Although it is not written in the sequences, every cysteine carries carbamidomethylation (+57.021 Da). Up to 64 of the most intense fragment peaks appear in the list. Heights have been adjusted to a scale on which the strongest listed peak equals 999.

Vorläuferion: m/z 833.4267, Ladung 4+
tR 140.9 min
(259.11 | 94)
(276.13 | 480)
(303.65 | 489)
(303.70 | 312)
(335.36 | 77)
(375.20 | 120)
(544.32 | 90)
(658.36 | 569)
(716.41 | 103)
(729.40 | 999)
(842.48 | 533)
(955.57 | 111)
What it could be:
- FQVTQTELLEICHDIFSQADLLANQQIR 90%
Modified residues: only the fixed ones | Calculated mass: 3329.6714 Da | Precursor error: +1.9 ppm | Share of listed intensity explained: 75% | Neutral mass: 3329.678 Da | Order not fixed by the main ion series: F1-Q2, T4-D20, Q25-R28
Identified fragments: 259.11 [b2-NH3] | 276.13 [b2] | 375.20 [b3] | 544.32 [y4] | 658.36 [y5] | 729.40 [y6] | 842.48 [y7] | 955.57 [y8]

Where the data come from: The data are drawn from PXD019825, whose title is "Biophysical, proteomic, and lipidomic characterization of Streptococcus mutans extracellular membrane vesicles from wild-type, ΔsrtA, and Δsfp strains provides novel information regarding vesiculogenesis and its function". Biological source: Streptococcus mutans serotype C. Conditions of this sample: material: cytoplasmic membrane; medium: Terleckyj defined medium; genotype: wild type. For digestion, trypsin was used. Recorded on Q Exactive HF.